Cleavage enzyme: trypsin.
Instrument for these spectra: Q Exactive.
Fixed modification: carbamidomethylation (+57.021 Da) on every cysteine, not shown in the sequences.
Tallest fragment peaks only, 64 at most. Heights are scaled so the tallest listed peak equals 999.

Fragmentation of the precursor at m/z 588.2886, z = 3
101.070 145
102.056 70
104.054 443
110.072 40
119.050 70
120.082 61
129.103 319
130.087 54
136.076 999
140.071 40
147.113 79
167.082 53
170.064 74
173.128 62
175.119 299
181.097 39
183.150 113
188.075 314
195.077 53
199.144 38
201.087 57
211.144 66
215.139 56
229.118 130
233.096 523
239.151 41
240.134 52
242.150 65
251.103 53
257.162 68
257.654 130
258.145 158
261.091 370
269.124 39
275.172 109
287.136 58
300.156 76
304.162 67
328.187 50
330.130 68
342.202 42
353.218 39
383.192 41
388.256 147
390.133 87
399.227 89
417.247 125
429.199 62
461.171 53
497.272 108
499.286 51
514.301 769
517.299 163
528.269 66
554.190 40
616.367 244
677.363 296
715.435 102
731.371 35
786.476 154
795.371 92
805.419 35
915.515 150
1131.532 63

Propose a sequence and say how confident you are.
LKQM(ox)YDYQYPIER
Assignment confidence: firm, 99%

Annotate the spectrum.
imm. Y at 136.076, y4 at 514.301, imm. M at 104.054, y1 at 175.119, y5 at 677.363, imm. Q at 101.070, y4 2+ at 257.654, y3 at 417.247, int. PI-CO at 183.150, y4-NH3 at 497.272, b6 at 795.371, imm. E at 102.056, int. KQ at 257.162, y2 at 304.162, int. PI at 211.144, y2-NH3 at 287.136, int. QM(ox)YD at 554.190, b3-NH3 at 353.218, b6-CH4SO at 731.371, y6 at 805.419
Probably mixed in: MEEAVVELQK [z=2] - y1 at 147.113, b2 at 261.091, y2 at 275.172, y3 at 388.256, b3 at 390.133, b4 at 461.171, y4 at 517.299, y5 at 616.367, y6 at 715.435, y7 at 786.476, y8 at 915.515